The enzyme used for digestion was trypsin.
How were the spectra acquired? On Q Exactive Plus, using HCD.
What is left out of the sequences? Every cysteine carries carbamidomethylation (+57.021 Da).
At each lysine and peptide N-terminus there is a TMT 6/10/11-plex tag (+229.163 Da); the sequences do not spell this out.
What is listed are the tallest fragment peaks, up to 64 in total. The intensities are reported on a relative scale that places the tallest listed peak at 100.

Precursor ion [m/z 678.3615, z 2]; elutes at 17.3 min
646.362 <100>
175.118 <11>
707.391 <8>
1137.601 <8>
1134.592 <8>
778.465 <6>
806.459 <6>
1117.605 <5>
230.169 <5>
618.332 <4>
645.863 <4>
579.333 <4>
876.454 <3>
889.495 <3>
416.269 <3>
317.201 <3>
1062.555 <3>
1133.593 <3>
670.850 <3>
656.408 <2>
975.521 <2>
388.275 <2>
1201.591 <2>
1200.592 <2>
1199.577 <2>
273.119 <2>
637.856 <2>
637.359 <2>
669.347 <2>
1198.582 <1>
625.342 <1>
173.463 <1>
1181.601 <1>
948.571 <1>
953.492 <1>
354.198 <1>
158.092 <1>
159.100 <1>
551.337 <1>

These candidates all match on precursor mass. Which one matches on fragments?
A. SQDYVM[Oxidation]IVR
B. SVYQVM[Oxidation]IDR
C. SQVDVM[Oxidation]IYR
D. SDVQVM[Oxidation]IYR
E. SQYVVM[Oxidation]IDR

(B)
Totals of matched b and y ions: 3 for A, 8 for B, 3 for C, 3 for D and 6 for E.

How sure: high
Peak labels:
y1-NH3: 158.092
y1: 175.118
whole tag: 230.169
y2-NH3: 273.119
b1: 317.201
a2: 388.275
b2: 416.269
a3: 551.337
b3: 579.333
precursor-CH4SO++: 646.362
b4: 707.391
a5: 778.465
b5: 806.459
y7-CH4SO: 876.454
b6-CH4SO: 889.495
b6: 953.492
y8-CH4SO: 975.521
b8-CH4SO: 1117.605
b8: 1181.601